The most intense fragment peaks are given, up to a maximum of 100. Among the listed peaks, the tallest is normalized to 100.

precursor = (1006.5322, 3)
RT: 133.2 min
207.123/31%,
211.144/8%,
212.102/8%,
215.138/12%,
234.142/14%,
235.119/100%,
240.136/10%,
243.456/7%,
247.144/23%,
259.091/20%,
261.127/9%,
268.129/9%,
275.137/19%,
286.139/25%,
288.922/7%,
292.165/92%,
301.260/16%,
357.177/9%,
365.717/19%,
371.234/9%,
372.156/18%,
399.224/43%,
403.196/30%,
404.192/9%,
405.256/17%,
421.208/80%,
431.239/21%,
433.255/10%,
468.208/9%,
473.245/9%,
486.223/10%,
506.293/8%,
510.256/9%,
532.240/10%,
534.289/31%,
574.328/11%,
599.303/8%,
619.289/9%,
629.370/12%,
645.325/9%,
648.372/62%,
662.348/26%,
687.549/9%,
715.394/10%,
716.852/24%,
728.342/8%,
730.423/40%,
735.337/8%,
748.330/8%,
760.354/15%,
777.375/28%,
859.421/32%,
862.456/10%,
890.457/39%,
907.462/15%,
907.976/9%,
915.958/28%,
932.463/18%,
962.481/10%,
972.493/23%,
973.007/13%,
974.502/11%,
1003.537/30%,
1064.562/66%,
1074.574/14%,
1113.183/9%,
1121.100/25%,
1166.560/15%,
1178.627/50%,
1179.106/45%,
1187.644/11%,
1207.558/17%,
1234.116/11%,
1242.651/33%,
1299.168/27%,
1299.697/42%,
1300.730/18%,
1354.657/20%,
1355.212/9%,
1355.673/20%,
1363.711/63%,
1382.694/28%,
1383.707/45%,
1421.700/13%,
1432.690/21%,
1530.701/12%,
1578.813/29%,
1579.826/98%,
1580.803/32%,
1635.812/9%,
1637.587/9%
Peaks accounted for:
574.328,y5+
730.423,y6+ +R
365.717,y6++
974.502,y8+ +ED
1432.690,y12+
716.852,y12++
859.421,y15++ +GLD
915.958,y16++ +L
972.493,y17++ +I
1064.562,y19++ +IA
1121.100,y20++ +I
1178.627,y21++ +D
1242.651,y22++ +Q
1299.168,y23++ +L
1363.711,y24++ +E
292.165,b2+ +YK
421.208,b3+ +E
534.289,b4+ +L
662.348,b5+ +Q
777.375,b6+ +D
890.457,b7+ +I
1003.537,b8+ +I
1074.574,b9+ +A
1187.644,b10+ +I
1300.730,b11+ +L
1530.701,y13-NH3+
907.462,y16-NH3++
1234.116,y22-NH3++
1355.212,y24-NH3++
275.137,b2-NH3+
403.196,b3-H2O+
645.325,b5-NH3+
760.354,b6-NH3+
506.293,a4+
862.456,a7+
259.091,int EE
286.139,int GLD
357.177,int LQD
399.224,int LGLD
First choice: YKELQDIIAILGLDELSEEDRQTVAR (0.99)
Molecular formula: C131H217N35O46
Theoretical neutral mass: 3016.5717 Da
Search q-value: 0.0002
Residues whose order the peaks leave open: Y1-K2, G12-D14, E15-E18, E19-D20, Q22-R26

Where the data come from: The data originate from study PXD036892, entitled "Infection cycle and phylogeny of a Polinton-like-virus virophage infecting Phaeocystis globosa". Conditions of this sample: method: Q Exactive HF. Cleaved with trypsin. Peptide fragmentation: HCD.